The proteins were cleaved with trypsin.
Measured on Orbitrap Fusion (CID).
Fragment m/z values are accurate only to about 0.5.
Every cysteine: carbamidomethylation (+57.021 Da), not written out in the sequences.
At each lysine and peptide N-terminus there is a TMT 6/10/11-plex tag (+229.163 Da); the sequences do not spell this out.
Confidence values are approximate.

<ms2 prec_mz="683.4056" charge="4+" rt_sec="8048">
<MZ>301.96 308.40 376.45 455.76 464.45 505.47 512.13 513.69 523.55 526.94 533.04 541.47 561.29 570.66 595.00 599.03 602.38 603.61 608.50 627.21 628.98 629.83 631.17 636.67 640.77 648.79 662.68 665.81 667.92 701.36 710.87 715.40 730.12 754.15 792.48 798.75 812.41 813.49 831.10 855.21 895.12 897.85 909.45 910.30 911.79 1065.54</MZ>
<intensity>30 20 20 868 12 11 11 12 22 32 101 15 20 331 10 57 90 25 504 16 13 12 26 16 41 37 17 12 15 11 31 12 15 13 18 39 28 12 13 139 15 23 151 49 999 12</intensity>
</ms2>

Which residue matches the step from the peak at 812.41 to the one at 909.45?
Observed 97.04, residue mass 97.05, matched to proline (P).

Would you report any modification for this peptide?
No, none.

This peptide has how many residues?
Residues: 18.

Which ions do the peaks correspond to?
| m/z | ion |
|---|---|
| 301.96 | y3^2+ |
| 376.45 | y1 |
| 455.76 | y6^2+ |
| 523.55 | b5^2+ |
| 533.04 | b10^3+ |
| 570.66 | b11^3+ |
| 602.38 | y3 |
| 608.50 | b12^3+ |
| 631.17 | b7^2+ |
| 648.79 | y15^3+ |
| 798.75 | b10^2+ |
| 812.41 | y5 |
| 813.49 | y5 isotope |
| 855.21 | b11^2+ |
| 909.45 | y6 |
| 910.30 | y6 isotope |
| 911.79 | b12^2+ |

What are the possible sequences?
SKLEESQPTHLIPPLPEK
Probability: 0.99